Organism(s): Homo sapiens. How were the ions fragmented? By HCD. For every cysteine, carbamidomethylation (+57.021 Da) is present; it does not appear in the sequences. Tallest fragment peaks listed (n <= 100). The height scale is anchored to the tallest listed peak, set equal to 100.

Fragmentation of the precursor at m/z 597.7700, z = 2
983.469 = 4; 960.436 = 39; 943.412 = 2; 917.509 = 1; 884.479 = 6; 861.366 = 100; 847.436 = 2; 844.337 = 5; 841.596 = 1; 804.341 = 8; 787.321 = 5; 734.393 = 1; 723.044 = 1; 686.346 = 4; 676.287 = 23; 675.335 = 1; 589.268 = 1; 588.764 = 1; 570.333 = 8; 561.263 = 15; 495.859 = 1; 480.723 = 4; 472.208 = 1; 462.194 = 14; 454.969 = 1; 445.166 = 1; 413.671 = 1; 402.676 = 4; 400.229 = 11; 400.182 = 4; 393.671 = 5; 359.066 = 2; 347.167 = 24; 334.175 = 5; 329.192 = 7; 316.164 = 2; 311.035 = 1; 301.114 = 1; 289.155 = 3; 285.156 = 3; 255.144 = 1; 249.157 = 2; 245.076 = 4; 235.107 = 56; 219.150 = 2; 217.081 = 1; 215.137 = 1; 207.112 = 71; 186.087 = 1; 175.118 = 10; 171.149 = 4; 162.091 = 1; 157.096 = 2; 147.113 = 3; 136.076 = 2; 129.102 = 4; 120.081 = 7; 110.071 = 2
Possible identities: {"SFVGQDVDGDR": "99%"}
PTMs: none
Chemical formula: C49H75N15O20
Calculated mass: 1193.5313 Da
Precursor error: -4.9 ppm
Explained intensity: 84%
Bonds covered: 8 of 10
Fragment matches: 120.081 imm F; 129.102 internal-VG-CO; 157.096 internal-VG; 175.118 y(1); 186.087 internal-GQ; 207.112 a(2); 235.107 b(2); 285.156 internal-VGQ; 301.114 internal-GQD; 316.164 b(3)-H2O; 334.175 b(3); 347.167 y(3); 393.671 y(7)-H2O^2+; 400.182 internal-VGQD; 402.676 y(7)^2+; 445.166 y(4)-NH3; 462.194 y(4); 472.208 y(9)-NH3^2+; 480.723 y(9)^2+; 561.263 y(5); 588.764 p-H2O^2+; 589.268 p-H2O^2+ iso1; 676.287 y(6); 787.321 y(7)-NH3; 804.341 y(7); 844.337 y(8)-NH3; 861.366 y(8); 943.412 y(9)-NH3; 960.436 y(9)